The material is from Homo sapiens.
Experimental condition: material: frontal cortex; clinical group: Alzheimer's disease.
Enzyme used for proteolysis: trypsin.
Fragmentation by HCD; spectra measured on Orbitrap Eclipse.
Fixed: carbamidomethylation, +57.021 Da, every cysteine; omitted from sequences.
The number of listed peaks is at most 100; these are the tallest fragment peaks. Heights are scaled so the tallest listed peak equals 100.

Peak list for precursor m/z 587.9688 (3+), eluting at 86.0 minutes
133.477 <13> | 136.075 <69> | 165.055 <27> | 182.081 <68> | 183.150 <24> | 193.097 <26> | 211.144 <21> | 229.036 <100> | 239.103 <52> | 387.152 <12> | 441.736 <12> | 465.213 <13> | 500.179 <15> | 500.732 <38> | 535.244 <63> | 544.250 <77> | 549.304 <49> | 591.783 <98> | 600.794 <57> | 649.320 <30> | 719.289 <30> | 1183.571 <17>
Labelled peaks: y_1 +Y at 182.08, y_2 +G at 239.10, b_6 at 719.29, b_8^2 +PL at 465.21, b_9^2 +A at 500.73, b_10^2 +S at 544.25, b_11^2 +L at 600.79, b_12^2 +P at 649.32, b_10-H2O^2 at 535.24, b_11-NH3 at 1183.57, b_11-H2O^2 at 591.78, int. PL-CO at 183.15, int. PL at 211.14, Imm-Y at 136.08
Top hit: SHQDNHPLASLPLLGY
Match confidence: high
Competing matches: none close
Calculated monoisotopic mass: 1760.8846 Da
Matched intensity: 72%
Organism: Homo sapiens
Termini: one end was not made by the enzyme